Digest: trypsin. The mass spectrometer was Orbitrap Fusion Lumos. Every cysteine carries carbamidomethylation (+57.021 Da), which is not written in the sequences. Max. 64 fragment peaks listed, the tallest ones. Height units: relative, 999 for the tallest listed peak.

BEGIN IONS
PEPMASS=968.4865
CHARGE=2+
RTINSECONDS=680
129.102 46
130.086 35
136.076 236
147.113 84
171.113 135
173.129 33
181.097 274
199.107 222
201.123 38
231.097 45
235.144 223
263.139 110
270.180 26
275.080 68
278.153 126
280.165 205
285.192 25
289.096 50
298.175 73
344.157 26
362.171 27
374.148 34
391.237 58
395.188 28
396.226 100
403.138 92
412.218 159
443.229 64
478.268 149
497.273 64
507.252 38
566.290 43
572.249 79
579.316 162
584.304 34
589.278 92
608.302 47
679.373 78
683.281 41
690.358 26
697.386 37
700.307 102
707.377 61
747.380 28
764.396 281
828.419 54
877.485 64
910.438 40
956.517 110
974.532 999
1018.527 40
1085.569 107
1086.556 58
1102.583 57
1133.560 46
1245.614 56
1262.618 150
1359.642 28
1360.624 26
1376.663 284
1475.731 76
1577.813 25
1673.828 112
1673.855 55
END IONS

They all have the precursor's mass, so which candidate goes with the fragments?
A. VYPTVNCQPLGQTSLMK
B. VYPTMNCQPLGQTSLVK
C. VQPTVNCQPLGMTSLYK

The answer is VYPTVNCQPLGQTSLMK, option A.

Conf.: 99%
What each peak is: 147.113 y(1) | 278.153 y(2) | 391.237 y(3) | 478.268 y(4) | 579.316 y(5) | 707.377 y(6) | 764.396 y(7) | 877.485 y(8) | 974.532 y(9) | 1102.583 y(10) | 1262.618 y(11) | 1376.663 y(12) | 1475.731 y(13) | 1673.828 y(15) | 263.139 b(2) | 129.102 y(1)-H2O | 130.086 y(1)-NH3 | 956.517 y(9)-H2O | 1085.569 y(10)-NH3 | 1359.642 y(12)-NH3 | 828.419 y(15)-H2O^2+ | 910.438 y(16)-NH3^2+ | 443.229 b(4)-H2O | 235.144 a(2) | 171.113 internal LG | 173.129 internal TV-CO | 181.097 internal PT-H2O | 199.107 internal PT | 201.123 internal TV | 275.080 internal NC | 280.165 internal PTV-H2O | 289.096 internal CQ | 298.175 internal PTV | 344.157 internal YPT-H2O | 362.171 internal YPT | 374.148 internal VNC | 396.226 internal QPLG | 403.138 internal NCQ | 412.218 internal PTVN | 497.273 internal PLGQT | 572.249 internal PTVNC | 584.304 internal PLGQTS | 700.307 internal PTVNCQ | 136.076 imm Y